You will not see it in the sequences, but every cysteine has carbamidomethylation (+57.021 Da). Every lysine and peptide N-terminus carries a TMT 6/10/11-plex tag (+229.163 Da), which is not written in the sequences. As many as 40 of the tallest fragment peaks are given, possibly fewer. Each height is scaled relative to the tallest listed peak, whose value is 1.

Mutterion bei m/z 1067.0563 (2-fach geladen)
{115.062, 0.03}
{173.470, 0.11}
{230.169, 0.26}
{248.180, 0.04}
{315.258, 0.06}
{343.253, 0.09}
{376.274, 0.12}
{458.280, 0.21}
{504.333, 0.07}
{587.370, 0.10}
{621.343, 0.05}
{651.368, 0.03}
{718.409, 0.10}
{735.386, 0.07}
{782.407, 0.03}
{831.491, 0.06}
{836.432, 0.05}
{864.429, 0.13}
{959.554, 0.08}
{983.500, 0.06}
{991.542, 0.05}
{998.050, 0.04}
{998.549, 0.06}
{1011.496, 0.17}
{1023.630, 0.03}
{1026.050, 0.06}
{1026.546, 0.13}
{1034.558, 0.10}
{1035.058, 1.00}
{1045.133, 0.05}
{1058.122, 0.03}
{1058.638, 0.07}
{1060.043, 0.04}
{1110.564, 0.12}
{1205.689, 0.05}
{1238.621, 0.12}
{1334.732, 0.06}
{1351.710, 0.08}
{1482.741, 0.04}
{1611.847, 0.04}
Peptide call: IDYNEFVQLMM(+15.99)QK
Estimated probability: 0.99
Modifications: oxidation on M11
Elemental formula: C90[13C]8H155N19[15N]2O27S2
Error: -3.3 ppm
Bond coverage: 12 of 12
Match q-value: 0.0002
Protein match: Calmodulin (CTHT_0067840, G0SGW8)
Residues: 137-149
Observed mass: 2132.098 Da
Order taken from the database: none
Marked peaks: precursor-CH4SO^2 1035.058, intact tag 230.169, b2 458.280, b6 1011.496, b5 864.429, b7 1110.564, y1 376.274, b8 1238.621, y3-CH4SO 587.370, y4-CH4SO 718.409, b1 343.253, y6-CH4SO 959.554, b9 1351.710, y2 504.333, b4 735.386, y5-CH4SO 831.491, a6 983.500, a1 315.258, y9-CH4SO 1334.732, y8-CH4SO 1205.689, b3 621.343, a5 836.432, b10 1482.741, y4 782.407, y3 651.368

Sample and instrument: Sampled organism(s): Thermochaetoides thermophila. The sample: strain: CGMCC 3.17990; material: mycelium; medium: CCM medium; time: 3 days growth; temperature: 30, 50 and 55 °C mixed in one TMT set; fraction: 14. The protease used was trypsin. Instrument = Q Exactive Plus; fragmentation = HCD.